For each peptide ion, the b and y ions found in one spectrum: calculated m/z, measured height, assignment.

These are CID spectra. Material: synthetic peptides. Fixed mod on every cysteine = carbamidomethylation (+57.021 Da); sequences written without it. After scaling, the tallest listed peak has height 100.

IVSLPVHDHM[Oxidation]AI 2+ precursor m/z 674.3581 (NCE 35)
213.160[8%][b2] 300.192[11%][b3] 350.174[6%][y3] 413.276[4%][b4] 431.245[1%][b8(2+)]
468.224[32%][y8(2+)] 487.233[15%][y4] 499.775[14%][b9(2+)] 510.329[3%][b5] 524.766[30%][y9(2+)]
568.282[69%][y10(2+)] 573.292[47%][b10(2+)] 602.260[7%][y5] 608.811[99%][b11(2+)] 609.397[48%][b6]
617.816[32%][y11(2+)] 739.319[13%][y6] 746.456[5%][b7] 838.388[3%][y7] 861.483[7%][b8]
935.440[100%][y8] 998.542[13%][b9] 1048.524[5%][y9] 1135.556[29%][y10] 1145.577[2%][b10]

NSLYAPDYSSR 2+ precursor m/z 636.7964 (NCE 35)
202.082[5%][b2] 262.151[2%][y2] 315.166[43%][b3] 349.183[4%][y3] 478.230[31%][b4]
479.717[7%][y8(2+)] 512.246[2%][y4] 536.259[12%][y9(2+)] 549.267[33%][b5] 579.775[2%][y10(2+)]
627.273[19%][y5] 724.326[96%][y6] 795.363[91%][y7] 924.410[2%][b8] 958.427[100%][y8]
1071.510[15%][y9]

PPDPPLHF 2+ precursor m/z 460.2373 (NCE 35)
166.086[9%][y1] 195.113[2%][b2] 303.145[14%][y2] 305.671[3%][y5(2+)] 310.140[65%][b3]
377.698[100%][b7(2+)] 407.193[1%][b4] 411.711[44%][y7(2+)] 416.229[2%][y3] 513.282[3%][y4]
610.335[81%][y5] 617.329[65%][b6] 725.362[4%][y6] 754.388[12%][b7] 822.414[8%][y7]

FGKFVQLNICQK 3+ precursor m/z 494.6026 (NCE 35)
147.113[5%][y1] 205.097[5%][b2] 240.634[2%][b4(2+)] 274.647[14%][y4(2+)] 275.171[7%][y2]
331.668[31%][y5(2+)] 333.192[19%][b3] 354.197[68%][b6(2+)] 388.210[41%][y6(2+)] 410.739[66%][b7(2+)]
435.202[68%][y3] 452.239[24%][y7(2+)] 467.761[32%][b8(2+)] 480.261[24%][b4] 524.303[32%][b9(2+)]
548.286[64%][y4] 575.308[3%][y9(2+)] 579.329[24%][b5] 604.318[19%][b10(2+)] 639.355[27%][y10(2+)]
662.329[100%][y5] 667.866[41%][y11(2+)] 668.348[36%][b11(2+)] 707.388[39%][b6] 775.413[53%][y6]
820.472[14%][b7] 903.472[2%][y7] 934.515[10%][b8]

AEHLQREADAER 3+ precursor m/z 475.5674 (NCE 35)
175.119[5%][y1] 201.087[5%][b2] 338.146[19%][b3] 368.198[8%][b6(2+)] 375.199[22%][y3]
423.707[16%][y7(2+)] 432.720[14%][b7(2+)] 451.230[8%][b4] 468.238[11%][b8(2+)] 487.736[30%][y8(2+)]
490.226[11%][y4] 525.752[22%][b9(2+)] 544.278[100%][y9(2+)] 561.263[11%][y5] 612.808[65%][y10(2+)]
625.792[11%][b11(2+)] 677.329[3%][y11(2+)] 690.305[5%][y6]

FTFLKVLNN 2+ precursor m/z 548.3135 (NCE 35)
247.104[23%][y2] 249.123[28%][b2] 350.721[1%][y6(2+)] 360.188[7%][y3] 368.723[2%][b6(2+)]
396.192[6%][b3] 424.255[19%][y7(2+)] 425.265[4%][b7(2+)] 459.256[16%][y4] 474.779[18%][y8(2+)]
482.287[20%][b8(2+)] 509.276[22%][b4] 587.351[34%][y5] 637.371[9%][b5] 700.435[27%][y6]
736.439[11%][b6] 847.504[100%][y7] 849.523[65%][b7] 948.551[39%][y8] 963.566[24%][b8]

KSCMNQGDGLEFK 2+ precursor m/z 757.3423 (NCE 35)
216.134[1%][b2] 294.181[36%][y2] 376.165[3%][b3] 423.224[10%][y3] 447.222[2%][y8(2+)]
461.181[1%][b8(2+)] 489.692[2%][b9(2+)] 507.205[7%][b4] 536.308[3%][y4] 546.234[4%][b10(2+)]
569.763[3%][y10(2+)] 593.329[100%][y5] 610.755[5%][b11(2+)] 621.248[8%][b5] 649.779[9%][y11(2+)]
684.290[6%][b12(2+)] 693.295[20%][y12(2+)] 708.356[10%][y6] 749.307[74%][b6] 765.378[22%][y7]
806.328[2%][b7] 893.436[10%][y8] 921.355[92%][b8] 978.377[7%][b9] 1007.479[28%][y9]
1091.461[24%][b10] 1138.520[20%][y10] 1220.503[80%][b11] 1298.550[18%][y11] 1367.572[24%][b12]
1385.582[50%][y12]

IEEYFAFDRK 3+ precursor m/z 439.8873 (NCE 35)
152.111[2%][y2(2+)] 243.134[12%][b2] 283.158[2%][y4(2+)] 303.214[5%][y2] 318.677[1%][y5(2+)]
392.211[2%][y6(2+)] 473.743[3%][y7(2+)] 535.240[1%][b4] 538.264[100%][y8(2+)] 565.309[4%][y4]
586.275[1%][b9(2+)] 602.785[91%][y9(2+)] 636.346[2%][y5] 682.308[1%][b5]

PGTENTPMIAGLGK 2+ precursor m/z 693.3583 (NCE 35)
204.134[4%][y2] 256.129[4%][b3] 317.218[5%][y3] 374.240[17%][y4] 385.172[15%][b4]
445.277[27%][y5] 499.215[7%][b5] 558.361[9%][y6] 565.797[2%][y11(2+)] 600.262[9%][b6]
616.321[13%][y12(2+)] 644.832[2%][y13(2+)] 786.454[100%][y8] 828.356[6%][b8] 887.502[27%][y9]
941.440[10%][b9] 1001.545[43%][y10] 1012.477[7%][b10] 1069.498[6%][b11] 1130.587[11%][y11]
1182.582[9%][b12] 1231.635[6%][y12] 1239.604[4%][b13] 1288.657[7%][y13]

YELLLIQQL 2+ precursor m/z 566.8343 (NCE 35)
260.160[2%][y2] 388.219[48%][y3] 406.197[1%][b3] 501.303[17%][y4] 519.281[5%][b4]
614.387[7%][y5] 632.365[18%][b5] 727.471[2%][y6] 745.449[100%][b6] 873.508[3%][b7]
1001.567[2%][b8]

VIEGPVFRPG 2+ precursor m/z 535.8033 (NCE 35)
173.092[6%][y2] 213.160[29%][b2] 329.193[16%][y3] 336.695[12%][y6(2+)] 342.202[10%][b3]
365.206[9%][y7(2+)] 399.224[14%][b4] 429.727[26%][y8(2+)] 449.761[13%][b8(2+)] 476.262[44%][y4]
486.269[25%][y9(2+)] 496.277[29%][b5] 498.287[9%][b9(2+)] 575.330[3%][y5] 595.345[6%][b6]
672.383[43%][y6] 729.404[55%][y7] 742.413[20%][b7] 858.447[100%][y8] 898.515[19%][b8]
971.531[2%][y9]

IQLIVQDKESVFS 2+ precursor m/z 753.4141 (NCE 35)
242.150[14%][b2] 253.118[30%][y2] 352.187[2%][y3] 355.234[30%][b3] 439.219[4%][y4]
468.318[17%][b4] 470.225[2%][y8(2+)] 519.759[1%][y9(2+)] 534.308[2%][b9(2+)] 567.386[30%][b5]
568.261[18%][y5] 576.301[2%][y10(2+)] 577.824[24%][b10(2+)] 627.359[64%][b11(2+)] 632.843[7%][y11(2+)]
695.445[20%][b6] 696.356[20%][y6] 696.872[12%][y12(2+)] 700.893[61%][b12(2+)] 810.472[11%][b7]
811.383[20%][y7] 938.567[4%][b8] 939.442[32%][y8] 1038.510[48%][y9] 1067.609[9%][b9]
1151.594[16%][y10] 1154.642[13%][b10] 1253.710[100%][b11] 1264.678[22%][y11]

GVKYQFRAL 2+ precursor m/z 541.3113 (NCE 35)
285.192[4%][b3] 359.240[6%][y3] 362.195[2%][b6(2+)] 399.219[2%][y6(2+)] 440.245[12%][b7(2+)]
448.255[21%][b4] 463.266[100%][y7(2+)] 475.764[11%][b8(2+)] 506.309[24%][y4] 512.801[2%][y8(2+)]
576.314[5%][b5] 634.367[38%][y5] 723.382[5%][b6] 797.430[70%][y6] 879.484[2%][b7]
925.525[7%][y7]